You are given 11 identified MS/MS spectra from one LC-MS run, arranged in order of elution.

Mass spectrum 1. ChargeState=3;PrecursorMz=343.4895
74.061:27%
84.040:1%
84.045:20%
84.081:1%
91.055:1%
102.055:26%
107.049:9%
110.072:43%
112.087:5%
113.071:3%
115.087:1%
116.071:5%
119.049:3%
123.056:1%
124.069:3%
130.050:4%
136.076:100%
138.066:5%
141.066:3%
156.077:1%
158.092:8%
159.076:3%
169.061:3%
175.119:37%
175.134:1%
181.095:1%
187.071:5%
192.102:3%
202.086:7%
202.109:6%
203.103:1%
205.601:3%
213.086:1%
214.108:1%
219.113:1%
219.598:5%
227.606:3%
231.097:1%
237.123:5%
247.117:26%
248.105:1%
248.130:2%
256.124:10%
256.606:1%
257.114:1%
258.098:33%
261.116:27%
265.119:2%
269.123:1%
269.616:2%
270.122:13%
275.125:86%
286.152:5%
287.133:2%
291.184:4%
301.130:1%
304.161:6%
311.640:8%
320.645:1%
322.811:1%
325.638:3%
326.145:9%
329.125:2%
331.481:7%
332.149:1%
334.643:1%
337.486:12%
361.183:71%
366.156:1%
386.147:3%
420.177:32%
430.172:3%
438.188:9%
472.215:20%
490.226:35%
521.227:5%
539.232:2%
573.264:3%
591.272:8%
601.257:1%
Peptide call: HHYTEGER (0.99)
Error: -0.5 ppm
From protein: Ubiquitin carboxyl-terminal hydrolase 42 (USP42, Q9H9J4)
Position in protein: 1035-1042
Fragment matches: 74.06 (imm T), 84.05 (imm E-H2O), 102.06 (imm E), 110.07 (imm H), 112.09 (imm R-NH3), 136.08 (imm Y), 138.07 (b2 2+), 158.09 (y1-NH3), 159.08 (EG-CO internal), 169.06 (EG-H2O internal), 175.12 (y1), 181.10 (y3 2+), 187.07 (EG internal), 203.10 (TE-CO internal), 213.09 (TE-H2O internal), 219.60 (b3 2+), 231.10 (TE internal), 237.12 (YT-CO internal), 257.11 (b2-H2O), 261.12 (b4-H2O 2+), 265.12 (YT internal), 270.12 (b4 2+), 275.13 (b2), 286.15 (y2-H2O), 287.13 (y2-NH3), 301.13 (HY internal), 304.16 (y2), 325.64 (b5-H2O 2+), 334.64 (b5 2+), 337.49 (prec-H2O 3+), 361.18 (y3), 420.18 (b3-H2O), 438.19 (b3), 472.22 (y4-H2O), 490.23 (y4), 521.23 (b4-H2O), 539.23 (b4), 573.26 (y5-H2O), 591.27 (y5)

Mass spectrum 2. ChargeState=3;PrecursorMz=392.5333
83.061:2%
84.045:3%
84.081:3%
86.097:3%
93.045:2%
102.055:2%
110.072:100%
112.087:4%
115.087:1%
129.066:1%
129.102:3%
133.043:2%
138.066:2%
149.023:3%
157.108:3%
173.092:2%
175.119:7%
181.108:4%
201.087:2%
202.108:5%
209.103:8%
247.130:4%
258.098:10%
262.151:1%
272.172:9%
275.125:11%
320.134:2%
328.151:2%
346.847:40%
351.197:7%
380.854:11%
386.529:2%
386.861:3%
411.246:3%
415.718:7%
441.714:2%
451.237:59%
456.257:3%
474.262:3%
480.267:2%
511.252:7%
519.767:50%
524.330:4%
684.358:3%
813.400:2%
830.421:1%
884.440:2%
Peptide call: HHAEC[Carbamidomethyl]LRPR (0.99)
Error: +0.2 ppm
From protein: Prickle planar cell polarity protein 3 (PRICKLE3, O43900)
Position in protein: 242-250
Fragment matches: 84.05 (imm E-H2O), 86.10 (imm L/I), 102.06 (imm E), 110.07 (imm H), 112.09 (imm R-NH3), 133.04 (imm C(cam)), 138.07 (b2 2+), 157.11 (y1-H2O), 173.09 (AE-CO internal), 175.12 (y1), 181.11 (HA-CO internal), 201.09 (AE internal), 209.10 (HA internal), 247.13 (a2), 272.17 (y2), 275.13 (b2), 328.15 (b3-H2O), 346.85 (y8 3+), 351.20 (y5 2+), 386.53 (prec-H2O 3+), 386.86 (prec-NH3 3+), 411.25 (y3-NH3), 415.72 (y6 2+), 451.24 (y7 2+), 511.25 (y8-NH3 2+), 519.77 (y8 2+), 524.33 (y4-NH3), 684.36 (y5-NH3), 813.40 (y6-NH3), 884.44 (y7-NH3)

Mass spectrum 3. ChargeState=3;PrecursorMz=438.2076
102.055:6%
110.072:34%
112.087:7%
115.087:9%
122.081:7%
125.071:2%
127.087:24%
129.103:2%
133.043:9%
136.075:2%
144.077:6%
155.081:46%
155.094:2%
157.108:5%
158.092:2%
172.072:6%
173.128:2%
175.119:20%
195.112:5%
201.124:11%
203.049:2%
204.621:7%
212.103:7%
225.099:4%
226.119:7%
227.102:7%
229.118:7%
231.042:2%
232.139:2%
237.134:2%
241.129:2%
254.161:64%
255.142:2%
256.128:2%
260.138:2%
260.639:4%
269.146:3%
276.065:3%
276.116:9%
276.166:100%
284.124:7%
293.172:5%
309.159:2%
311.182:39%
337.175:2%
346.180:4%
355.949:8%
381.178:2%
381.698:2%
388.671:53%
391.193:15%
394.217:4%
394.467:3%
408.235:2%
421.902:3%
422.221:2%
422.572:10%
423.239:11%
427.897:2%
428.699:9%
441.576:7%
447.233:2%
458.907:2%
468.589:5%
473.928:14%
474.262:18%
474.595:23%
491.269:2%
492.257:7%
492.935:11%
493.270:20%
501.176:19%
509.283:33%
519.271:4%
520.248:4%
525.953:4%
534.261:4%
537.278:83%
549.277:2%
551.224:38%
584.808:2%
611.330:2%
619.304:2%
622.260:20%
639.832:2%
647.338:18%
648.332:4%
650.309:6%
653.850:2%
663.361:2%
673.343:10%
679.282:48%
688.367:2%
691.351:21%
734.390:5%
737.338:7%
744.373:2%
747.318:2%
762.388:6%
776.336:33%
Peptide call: RPGPEPGAC[Carbamidomethyl]DTR (0.99)
Error: +1.5 ppm
From protein: Voltage-dependent T-type calcium channel subunit alpha-1H (CACNA1H, O95180)
Position in protein: 538-549
Fragment matches: 102.06 (imm E), 112.09 (imm R-NH3), 127.09 (PG-CO internal), 133.04 (imm C(cam)), 155.08 (PG internal), 157.11 (y1-H2O), 158.09 (y1-NH3), 175.12 (y1), 204.62 (b4 2+), 226.12 (PGA internal), 227.10 (PE internal), 237.13 (b2-NH3), 254.16 (b2), 260.14 (b5-H2O 2+), 269.15 (b5 2+), 276.07 (C[Carbamidomethyl]D internal), 276.12 (y4 2+), 276.17 (y2), 284.12 (GPE internal), 293.17 (b3-H2O), 309.16 (b6-NH3 2+), 311.18 (b3), 337.18 (b7-H2O 2+), 346.18 (b7 2+), 381.18 (PGPE internal), 381.70 (b8 2+), 388.67 (y7 2+), 391.19 (y3), 408.24 (b4), 501.18 (PGAC[Carbamidomethyl]D internal), 509.28 (a5), 519.27 (b5-H2O), 520.25 (b5-NH3), 537.28 (b5), 551.22 (y4), 622.26 (y5), 663.36 (a7), 673.34 (b7-H2O), 679.28 (y6), 691.35 (b7), 734.39 (a8), 744.37 (b8-H2O), 762.39 (b8), 776.34 (y7)

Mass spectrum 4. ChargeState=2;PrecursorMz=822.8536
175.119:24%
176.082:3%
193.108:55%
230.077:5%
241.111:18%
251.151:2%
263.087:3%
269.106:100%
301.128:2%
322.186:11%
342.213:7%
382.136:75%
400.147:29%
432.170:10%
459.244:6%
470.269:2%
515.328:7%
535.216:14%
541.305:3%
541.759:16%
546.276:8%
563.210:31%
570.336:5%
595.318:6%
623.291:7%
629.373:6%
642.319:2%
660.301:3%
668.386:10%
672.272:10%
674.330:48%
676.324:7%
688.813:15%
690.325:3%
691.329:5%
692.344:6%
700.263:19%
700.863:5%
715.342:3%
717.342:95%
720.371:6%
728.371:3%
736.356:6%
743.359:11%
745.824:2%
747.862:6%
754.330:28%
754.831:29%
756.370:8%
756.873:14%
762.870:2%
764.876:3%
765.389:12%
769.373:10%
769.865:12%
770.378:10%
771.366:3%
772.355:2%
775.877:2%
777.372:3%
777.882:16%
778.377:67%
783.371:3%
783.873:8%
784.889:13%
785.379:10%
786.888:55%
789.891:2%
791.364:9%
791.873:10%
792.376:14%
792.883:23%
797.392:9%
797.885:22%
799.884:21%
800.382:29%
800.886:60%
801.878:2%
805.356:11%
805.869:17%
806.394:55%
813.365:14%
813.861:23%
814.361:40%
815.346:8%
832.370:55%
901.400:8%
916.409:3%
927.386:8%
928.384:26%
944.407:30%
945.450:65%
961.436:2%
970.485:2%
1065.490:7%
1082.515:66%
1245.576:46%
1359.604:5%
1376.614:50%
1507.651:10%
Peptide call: HMMYHLDGNSHFR (0.90)
Error: -9.7 ppm
From protein: Zinc finger protein 644 (ZNF644, Q9H582)
Position in protein: 428-440
Fragment matches: 175.12 (y1), 241.11 (a2), 251.15 (HL internal), 263.09 (MM internal), 269.11 (b2), 301.13 (YH internal), 322.19 (y2), 382.14 (b3-H2O), 400.15 (b3), 432.17 (MYH internal), 459.24 (y3), 535.22 (a4), 541.76 (y9 2+), 546.28 (y4), 563.21 (b4), 623.29 (y10 2+), 672.27 (a5), 688.81 (y11 2+), 700.26 (b5), 717.34 (y6), 745.82 (y12-NH3 2+), 754.33 (y12 2+), 754.83 (y12 2+ isotope), 813.86 (prec-H2O 2+), 814.36 (prec-H2O 2+ isotope), 815.35 (y7-NH3), 832.37 (y7), 928.38 (b7), 945.45 (y8), 1065.49 (y9-NH3), 1082.52 (y9), 1245.58 (y10), 1376.61 (y11), 1507.65 (y12)

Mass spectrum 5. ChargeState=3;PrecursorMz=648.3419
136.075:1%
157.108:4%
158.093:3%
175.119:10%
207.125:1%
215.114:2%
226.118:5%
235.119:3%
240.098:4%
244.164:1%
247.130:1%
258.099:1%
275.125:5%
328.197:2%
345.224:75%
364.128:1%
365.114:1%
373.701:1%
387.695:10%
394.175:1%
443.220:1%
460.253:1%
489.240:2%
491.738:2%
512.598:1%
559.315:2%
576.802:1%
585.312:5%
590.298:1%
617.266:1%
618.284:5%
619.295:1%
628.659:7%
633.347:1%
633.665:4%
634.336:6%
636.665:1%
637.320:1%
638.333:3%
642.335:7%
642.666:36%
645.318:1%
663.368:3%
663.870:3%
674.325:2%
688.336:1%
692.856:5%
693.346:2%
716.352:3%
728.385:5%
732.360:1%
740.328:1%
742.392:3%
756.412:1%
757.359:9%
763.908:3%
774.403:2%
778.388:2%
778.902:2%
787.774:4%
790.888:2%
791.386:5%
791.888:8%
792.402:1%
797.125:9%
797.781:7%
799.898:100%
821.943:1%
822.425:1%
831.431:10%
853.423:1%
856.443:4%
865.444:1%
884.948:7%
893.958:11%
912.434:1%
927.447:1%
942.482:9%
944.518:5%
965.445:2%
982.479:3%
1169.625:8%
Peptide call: RGSSTERPQLGSQVDLGR (0.99)
Error: +3.0 ppm
From protein: BCL-6 corepressor-like protein 1 (BCORL1, Q5H9F3)
Position in protein: 1031-1048
Fragment matches: 157.11 (y1-H2O), 158.09 (y1-NH3), 175.12 (y1), 215.11 (y2-NH3), 226.12 (PQ internal), 328.20 (y3-NH3), 345.22 (y3), 387.70 (b7 2+), 443.22 (y4-NH3), 460.25 (y4), 489.24 (b5), 491.74 (b9-NH3 2+), 559.32 (y5), 576.80 (b11-NH3 2+), 585.31 (b11 2+), 618.28 (b6), 642.34 (prec-H2O 3+), 642.67 (prec-NH3 3+), 663.37 (y12 2+), 663.87 (y12 2+ isotope), 692.86 (b13 2+), 742.39 (b14 2+), 756.41 (y7-H2O), 757.36 (b7-NH3), 774.40 (y7), 790.89 (b15-H2O 2+), 791.39 (b15-NH3 2+), 791.89 (b15-NH3 2+ isotope), 799.90 (b15 2+), 821.94 (y15 2+), 831.43 (y8), 853.42 (b8-H2O), 856.44 (b16 2+), 865.44 (y16 2+), 884.95 (b17 2+), 893.96 (y17 2+), 944.52 (y9), 982.48 (b9-NH3)

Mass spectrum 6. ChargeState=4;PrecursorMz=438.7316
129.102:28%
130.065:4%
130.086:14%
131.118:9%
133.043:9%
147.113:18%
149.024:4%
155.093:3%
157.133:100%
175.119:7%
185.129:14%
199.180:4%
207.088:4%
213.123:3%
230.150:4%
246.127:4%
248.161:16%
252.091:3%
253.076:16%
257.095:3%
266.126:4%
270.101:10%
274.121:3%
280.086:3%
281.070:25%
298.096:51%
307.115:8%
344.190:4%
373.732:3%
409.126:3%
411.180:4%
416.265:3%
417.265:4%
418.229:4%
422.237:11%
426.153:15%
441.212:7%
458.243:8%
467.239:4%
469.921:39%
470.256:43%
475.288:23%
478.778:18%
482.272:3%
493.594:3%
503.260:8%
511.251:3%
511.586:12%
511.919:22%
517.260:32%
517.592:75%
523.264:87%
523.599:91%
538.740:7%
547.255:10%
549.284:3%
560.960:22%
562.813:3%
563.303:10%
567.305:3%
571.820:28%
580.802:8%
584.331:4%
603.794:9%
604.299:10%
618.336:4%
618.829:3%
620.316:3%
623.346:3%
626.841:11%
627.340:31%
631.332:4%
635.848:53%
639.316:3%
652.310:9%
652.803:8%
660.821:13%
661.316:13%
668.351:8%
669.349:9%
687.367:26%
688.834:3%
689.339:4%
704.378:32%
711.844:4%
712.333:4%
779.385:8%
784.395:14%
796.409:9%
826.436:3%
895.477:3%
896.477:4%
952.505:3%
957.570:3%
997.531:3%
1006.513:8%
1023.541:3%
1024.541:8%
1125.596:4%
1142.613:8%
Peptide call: ALC[Carbamidomethyl]HQWLRPDLNTK (0.99)
Error: +2.0 ppm
From protein: Zinc finger protein with KRAB and SCAN domains 8 (ZKSCAN8, Q15776)
Position in protein: 74-87
Fragment matches: 129.10 (y1-H2O), 130.09 (y1-NH3), 133.04 (imm C(cam)), 147.11 (y1), 157.13 (a2), 185.13 (b2), 230.15 (y2-H2O), 246.13 (LC[Carbamidomethyl]-CO internal), 248.16 (y2), 266.13 (HQ internal), 270.10 (C[Carbamidomethyl]H-CO internal), 274.12 (LC[Carbamidomethyl] internal), 298.10 (C[Carbamidomethyl]H internal), 344.19 (y6 2+), 411.18 (LC[Carbamidomethyl]H internal), 422.24 (y7 2+), 426.15 (C[Carbamidomethyl]HQ internal), 469.92 (y11 3+), 470.26 (y11 3+ isotope), 475.29 (y4), 478.78 (y8 2+), 482.27 (LRPD internal), 523.26 (y12 3+), 523.60 (y12 3+ isotope), 560.96 (y13 3+), 562.81 (y9-H2O 2+), 563.30 (y9-NH3 2+), 571.82 (y9 2+), 584.33 (QWLR internal), 626.84 (y10-H2O 2+), 627.34 (y10-NH3 2+), 635.85 (y10 2+), 639.32 (b10 2+), 669.35 (y6-H2O), 687.37 (y6), 704.38 (y11 2+), 784.40 (y12 2+), 826.44 (y7-NH3), 1125.60 (y9-NH3)

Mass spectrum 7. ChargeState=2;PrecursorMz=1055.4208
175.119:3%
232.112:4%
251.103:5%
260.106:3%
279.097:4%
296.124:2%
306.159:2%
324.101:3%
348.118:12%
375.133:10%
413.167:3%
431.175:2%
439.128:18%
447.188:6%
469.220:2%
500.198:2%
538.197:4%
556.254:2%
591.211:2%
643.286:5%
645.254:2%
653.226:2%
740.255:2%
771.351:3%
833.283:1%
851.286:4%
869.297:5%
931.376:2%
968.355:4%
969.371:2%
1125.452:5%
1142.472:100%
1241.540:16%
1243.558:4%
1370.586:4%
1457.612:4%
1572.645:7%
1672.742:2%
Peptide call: DYC[Carbamidomethyl]VDSEVPNC[Carbamidomethyl]QSSYMR (0.99)
Error: +1.5 ppm
From protein: ETS translocation variant 5 (ETV5, P41161)
Position in protein: 298-314
Fragment matches: 175.12 (y1), 232.11 (C[Carbamidomethyl]V-CO internal), 251.10 (a2), 260.11 (C[Carbamidomethyl]V internal), 279.10 (b2), 306.16 (y2), 324.10 (YC[Carbamidomethyl] internal), 375.13 (C[Carbamidomethyl]VD internal), 431.18 (VDSE internal), 439.13 (b3), 469.22 (y3), 538.20 (b4), 556.25 (y4), 643.29 (y5), 653.23 (b5), 740.26 (b6), 771.35 (y6), 851.29 (b7-H2O), 869.30 (b7), 931.38 (y7), 1125.45 (y9-NH3), 1142.47 (y9), 1241.54 (y10), 1370.59 (y11), 1457.61 (y12), 1572.65 (y13)

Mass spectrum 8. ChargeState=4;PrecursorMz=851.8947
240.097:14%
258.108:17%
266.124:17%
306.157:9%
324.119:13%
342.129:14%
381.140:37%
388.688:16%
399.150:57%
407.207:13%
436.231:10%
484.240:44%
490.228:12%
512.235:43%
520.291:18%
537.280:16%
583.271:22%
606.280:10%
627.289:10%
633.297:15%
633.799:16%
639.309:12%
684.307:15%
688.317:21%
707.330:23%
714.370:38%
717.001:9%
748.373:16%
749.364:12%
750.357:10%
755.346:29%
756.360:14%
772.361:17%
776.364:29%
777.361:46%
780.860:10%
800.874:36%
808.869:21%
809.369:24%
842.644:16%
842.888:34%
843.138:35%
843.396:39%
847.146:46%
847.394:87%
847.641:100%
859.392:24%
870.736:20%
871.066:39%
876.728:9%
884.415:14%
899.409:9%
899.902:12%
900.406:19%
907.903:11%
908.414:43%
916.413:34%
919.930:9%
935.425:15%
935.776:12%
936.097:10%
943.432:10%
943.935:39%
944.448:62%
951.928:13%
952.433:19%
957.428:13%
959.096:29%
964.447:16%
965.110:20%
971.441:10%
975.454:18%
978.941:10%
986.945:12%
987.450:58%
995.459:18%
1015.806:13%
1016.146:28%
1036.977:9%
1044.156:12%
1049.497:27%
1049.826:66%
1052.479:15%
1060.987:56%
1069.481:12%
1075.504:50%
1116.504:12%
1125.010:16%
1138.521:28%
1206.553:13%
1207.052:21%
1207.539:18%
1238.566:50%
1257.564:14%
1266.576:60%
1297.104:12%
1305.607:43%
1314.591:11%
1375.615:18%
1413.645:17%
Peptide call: QETGIAGHPTYQFSANTGPAHYMTEGHLTMR with an M+1 precursor (0.90)
From protein: Dual specificity tyrosine-phosphorylation-regulated kinase 1A (DYRK1A, Q13627)
Position in protein: 710-740
Fragment matches: 240.10 (b2-H2O), 258.11 (b2), 266.12 (AGH internal), 306.16 (y2), 342.13 (b3-NH3), 388.69 (b8-H2O 2+), 399.15 (b4-NH3), 407.21 (y3), 490.23 (PTYQ internal), 512.24 (b5-NH3), 520.29 (y4), 583.27 (b6-NH3), 633.30 (b12-H2O 2+), 633.80 (b12-NH3 2+), 639.31 (b7-H2O), 688.32 (y11 2+), 707.33 (b13-NH3 2+), 714.37 (y6), 750.36 (y20 3+), 772.36 (y13 2+), 776.36 (b8-H2O), 777.36 (b8-NH3), 800.87 (y14 2+), 842.89 (b16-H2O 2+), 843.40 (b16-H2O 2+ isotope), 847.15 (prec-H2O 4+), 847.39 (prec-NH3 4+), 847.64 (prec-NH3 4+ isotope), 870.74 (y23 3+), 871.07 (y23 3+ isotope), 899.41 (y16-H2O 2+), 899.90 (y16-NH3 2+), 900.41 (y16-NH3 2+ isotope), 908.41 (y16 2+), 916.41 (b26 3+), 935.43 (y25 3+), 943.94 (y17 2+), 944.45 (y8), 959.10 (y26 3+), 975.45 (b10-NH3), 978.94 (y18-NH3 2+), 987.45 (y18 2+), 1015.81 (y28 3+), 1016.15 (y28 3+ isotope), 1049.50 (y29 3+), 1049.83 (y29 3+ isotope), 1052.48 (y19-NH3 2+), 1060.99 (y19 2+), 1075.50 (y9), 1116.50 (y20-NH3 2+), 1125.01 (y20 2+), 1138.52 (b11-NH3), 1206.55 (y21 2+), 1207.05 (y21 2+ isotope), 1238.57 (y10), 1266.58 (b12-NH3), 1305.61 (y23 2+), 1375.62 (y11), 1413.65 (b13-NH3)

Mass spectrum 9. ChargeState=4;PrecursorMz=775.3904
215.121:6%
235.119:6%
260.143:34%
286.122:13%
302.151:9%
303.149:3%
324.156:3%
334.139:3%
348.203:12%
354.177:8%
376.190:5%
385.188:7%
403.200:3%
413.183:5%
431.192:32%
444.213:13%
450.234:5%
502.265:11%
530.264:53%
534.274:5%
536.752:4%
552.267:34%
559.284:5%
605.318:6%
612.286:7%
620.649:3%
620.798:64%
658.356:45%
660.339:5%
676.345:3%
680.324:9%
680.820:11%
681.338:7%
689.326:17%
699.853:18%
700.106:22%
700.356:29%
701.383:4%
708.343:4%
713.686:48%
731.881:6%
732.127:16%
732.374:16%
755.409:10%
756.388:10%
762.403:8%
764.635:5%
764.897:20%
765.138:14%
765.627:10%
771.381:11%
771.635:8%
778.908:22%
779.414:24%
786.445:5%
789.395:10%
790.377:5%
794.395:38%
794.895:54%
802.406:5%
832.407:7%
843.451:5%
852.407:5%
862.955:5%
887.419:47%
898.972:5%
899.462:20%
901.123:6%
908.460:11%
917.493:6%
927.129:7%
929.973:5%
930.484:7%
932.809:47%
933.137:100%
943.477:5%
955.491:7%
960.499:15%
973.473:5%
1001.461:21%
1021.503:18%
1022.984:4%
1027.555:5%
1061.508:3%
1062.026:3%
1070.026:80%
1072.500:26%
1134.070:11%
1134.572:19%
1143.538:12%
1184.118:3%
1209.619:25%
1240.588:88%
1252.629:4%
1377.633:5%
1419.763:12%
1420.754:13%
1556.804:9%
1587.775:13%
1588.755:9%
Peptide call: [Carbamyl]-MKPGFEVKPPELDPLHPAANPMEHFAR (0.98)
Error: +1.9 ppm
From protein: Arginine-glutamic acid dipeptide repeats protein (RERE, Q9P2R6)
Position in protein: 1323-1349
Fragment matches: 235.12 (HP internal), 286.12 (b2-NH3), 302.15 (PGF internal), 303.15 (b2), 324.16 (PPE internal), 334.14 (GFE internal), 348.20 (PLH internal), 354.18 (PAAN internal), 376.19 (FEV internal), 431.19 (PGFE internal), 444.21 (y7 2+), 530.26 (PGFEV internal), 536.75 (y9 2+), 552.27 (PPELD internal), 612.29 (y11-NH3 2+), 620.80 (y11 2+), 658.36 (PGFEVK internal), 676.35 (b18 3+), 680.32 (y12-H2O 2+), 680.82 (y12-NH3 2+), 681.34 (y18 3+), 689.33 (y12 2+), 699.85 (y25 4+), 700.11 (y25 4+ isotope), 700.36 (y25 4+ 2nd isotope), 713.69 (y19 3+), 731.88 (y26 4+), 732.13 (y26 4+ isotope), 732.37 (y26 4+ 2nd isotope), 756.39 (b13 2+), 789.40 (y21 3+), 790.38 (y6), 794.40 (y14 2+), 794.90 (y14 2+ isotope), 832.41 (b7), 887.42 (y7), 908.46 (y16 2+), 929.97 (b16 2+), 932.81 (y25 3+), 933.14 (y25 3+ isotope), 943.48 (b8-NH3), 960.50 (b8), 1001.46 (y8), 1021.50 (y18 2+), 1061.51 (y19-NH3 2+), 1070.03 (y19 2+), 1072.50 (y9), 1134.07 (y20 2+), 1134.57 (y20 2+ isotope), 1143.54 (y10), 1240.59 (y11), 1377.63 (y12), 1587.78 (y14)

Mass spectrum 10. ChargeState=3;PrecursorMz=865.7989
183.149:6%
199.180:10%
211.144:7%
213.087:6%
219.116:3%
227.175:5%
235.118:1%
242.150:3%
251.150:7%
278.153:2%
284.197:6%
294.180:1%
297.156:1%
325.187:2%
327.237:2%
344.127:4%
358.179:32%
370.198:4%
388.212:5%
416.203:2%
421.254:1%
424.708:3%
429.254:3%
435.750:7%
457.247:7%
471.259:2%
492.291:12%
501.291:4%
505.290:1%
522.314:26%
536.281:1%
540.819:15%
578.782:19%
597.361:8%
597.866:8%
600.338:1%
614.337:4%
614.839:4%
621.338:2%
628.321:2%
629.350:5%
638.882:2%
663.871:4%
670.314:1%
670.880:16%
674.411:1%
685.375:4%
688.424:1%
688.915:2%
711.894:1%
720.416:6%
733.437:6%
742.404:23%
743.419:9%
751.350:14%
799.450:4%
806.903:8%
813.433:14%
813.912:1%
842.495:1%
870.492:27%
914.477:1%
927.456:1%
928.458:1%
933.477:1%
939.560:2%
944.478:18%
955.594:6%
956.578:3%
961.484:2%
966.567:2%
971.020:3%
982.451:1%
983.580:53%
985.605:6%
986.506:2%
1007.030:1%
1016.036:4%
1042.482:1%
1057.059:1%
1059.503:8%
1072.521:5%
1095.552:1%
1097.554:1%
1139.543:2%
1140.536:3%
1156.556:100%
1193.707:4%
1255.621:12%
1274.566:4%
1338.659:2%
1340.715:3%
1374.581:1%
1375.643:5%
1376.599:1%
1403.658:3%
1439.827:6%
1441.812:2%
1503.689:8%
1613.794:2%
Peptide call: LHHLQLGALPLM[Oxidation]VPDMAGYPHIR (0.99)
Error: +5.2 ppm
From protein: E3 ubiquitin-protein ligase Arkadia (RNF111, Q6ZNA4)
Position in protein: 839-861
Fragment matches: 183.15 (LP-CO internal), 211.14 (LP internal), 213.09 (PD internal), 235.12 (PH internal), 242.15 (LQ internal), 251.15 (b2), 344.13 (PDM internal), 358.18 (PLM[Oxidation] internal), 370.20 (b3-H2O), 388.21 (b3), 435.75 (b8 2+), 457.25 (PLM[Oxidation]V internal), 471.26 (LPLM[Oxidation] internal), 492.29 (b9 2+), 501.29 (b4), 505.29 (y4-NH3), 522.31 (y4), 540.82 (b10 2+), 578.78 (y10 2+), 597.36 (b11 2+), 597.87 (b11 2+ isotope), 628.32 (y11 2+), 629.35 (b5), 670.88 (b12 2+), 685.38 (y5), 711.89 (b13-NH3 2+), 720.42 (b13 2+), 742.40 (y6), 799.45 (b7), 806.90 (y14 2+), 813.43 (y7), 842.50 (a8), 870.49 (b8), 944.48 (y8), 983.58 (b9), 1042.48 (y9-NH3), 1059.50 (y9), 1139.54 (y10-NH3), 1156.56 (y10), 1193.71 (b11), 1255.62 (y11), 1338.66 (y12-CH4SO), 1439.83 (b13)

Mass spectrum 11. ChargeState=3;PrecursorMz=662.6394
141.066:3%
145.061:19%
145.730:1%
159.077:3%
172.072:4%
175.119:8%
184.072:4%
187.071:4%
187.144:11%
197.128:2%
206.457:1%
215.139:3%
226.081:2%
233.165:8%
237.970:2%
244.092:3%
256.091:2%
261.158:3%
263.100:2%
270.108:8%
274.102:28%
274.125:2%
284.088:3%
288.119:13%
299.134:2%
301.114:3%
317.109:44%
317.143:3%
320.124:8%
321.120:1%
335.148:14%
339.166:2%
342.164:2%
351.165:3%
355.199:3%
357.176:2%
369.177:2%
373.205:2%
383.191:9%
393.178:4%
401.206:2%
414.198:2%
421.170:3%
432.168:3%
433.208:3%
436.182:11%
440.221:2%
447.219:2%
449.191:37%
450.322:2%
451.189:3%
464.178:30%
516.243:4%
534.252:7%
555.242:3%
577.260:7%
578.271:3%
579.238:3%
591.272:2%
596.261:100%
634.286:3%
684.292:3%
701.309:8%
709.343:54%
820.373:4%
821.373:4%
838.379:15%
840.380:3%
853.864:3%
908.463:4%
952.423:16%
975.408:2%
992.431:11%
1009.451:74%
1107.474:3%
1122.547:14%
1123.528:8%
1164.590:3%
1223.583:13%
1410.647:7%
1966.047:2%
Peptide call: [Carbamyl]-TGDFLGETIGNELFNC[Carbamidomethyl]R (0.99)
Error: +0.7 ppm
From protein: Ubiquitin carboxyl-terminal hydrolase 34 (USP34, Q70CQ2)
Position in protein: 726-742
Fragment matches: 145.06 (b1), 159.08 (GE-CO internal), 172.07 (GN internal), 175.12 (y1), 184.07 (b2-H2O), 187.07 (GE internal), 187.14 (TI-CO internal), 197.13 (TI-H2O internal), 215.14 (TI internal), 226.08 (NE-H2O internal), 233.17 (FL-CO internal), 244.09 (NE internal), 261.16 (FL internal), 263.10 (DF internal), 270.11 (GET-H2O internal), 288.12 (GET internal), 301.11 (GNE internal), 317.11 (b3), 320.12 (GDF internal), 335.15 (y2), 339.17 (NEL-H2O internal), 357.18 (NEL internal), 401.21 (LGET internal), 414.20 (IGNE internal), 432.17 (y3-NH3), 433.21 (GDFL internal), 436.18 (a4), 449.19 (y3), 464.18 (b4), 577.26 (b5), 579.24 (y4-NH3), 596.26 (y4), 634.29 (b6), 709.34 (y5), 820.37 (y6-H2O), 838.38 (y6), 952.42 (y7), 992.43 (y8-NH3), 1009.45 (y8), 1122.55 (y9), 1223.58 (y10)

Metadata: Organism(s): Homo sapiens. Enzymatic digestion was performed using trypsin. These are HCD spectra.